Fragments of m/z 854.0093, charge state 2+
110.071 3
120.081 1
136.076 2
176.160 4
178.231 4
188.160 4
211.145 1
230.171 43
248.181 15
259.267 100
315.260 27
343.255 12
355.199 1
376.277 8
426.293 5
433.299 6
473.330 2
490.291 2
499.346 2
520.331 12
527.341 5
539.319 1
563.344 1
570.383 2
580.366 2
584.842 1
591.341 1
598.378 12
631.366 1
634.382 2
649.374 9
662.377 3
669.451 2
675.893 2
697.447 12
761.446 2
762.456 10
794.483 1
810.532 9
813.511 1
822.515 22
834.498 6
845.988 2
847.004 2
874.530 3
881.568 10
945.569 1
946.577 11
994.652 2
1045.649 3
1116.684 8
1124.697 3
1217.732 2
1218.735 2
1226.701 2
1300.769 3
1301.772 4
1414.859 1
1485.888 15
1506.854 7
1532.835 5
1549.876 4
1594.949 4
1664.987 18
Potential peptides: {"[TMT6plex]-IM[Oxidation]TAVLAIESGK[TMT6plex]": 0.99}
Modified residues: a TMT 6/10/11-plex tag on the N-terminus, oxidation on M2 and a TMT 6/10/11-plex tag on K12; Intensity explained: 49%; Bond coverage: 11 of 11; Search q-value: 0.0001; Protein: D-alanyl-D-alanine carboxypeptidase DacB (dacB, P35150); Location: 64-75; Species: Bacillus subtilis; Order not shown by the fragments: none
Peak assignments:
230.171: cleaved tag
315.260: a1
343.255: b1
376.277: y1
426.293: b2-CH4SO
433.299: y2
490.291: b2
520.331: y3
527.341: b3-CH4SO
563.344: a3
591.341: b3
598.378: b4-CH4SO
631.366: y4-H2O
634.382: a4
649.374: y4
662.377: b4
697.447: b5-CH4SO
761.446: b5
762.456: y5
810.532: b6-CH4SO
874.530: b6
881.568: b7-CH4SO
945.569: b7
946.577: y7
994.652: b8-CH4SO
1045.649: y8
1116.684: y9
1217.732: y10
1218.735: y10 isotope
1300.769: y11-CH4SO
1301.772: y11-CH4SO isotope

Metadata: The sample under study is from Bacillus subtilis PY79. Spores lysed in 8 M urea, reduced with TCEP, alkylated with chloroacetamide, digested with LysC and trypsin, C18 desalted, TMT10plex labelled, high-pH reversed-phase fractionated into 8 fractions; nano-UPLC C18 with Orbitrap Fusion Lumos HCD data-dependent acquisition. The sample: strain: PY79; material: mature spores; extract: high pH reversed-phase peptide fraction; fraction: 6. Digest: trypsin.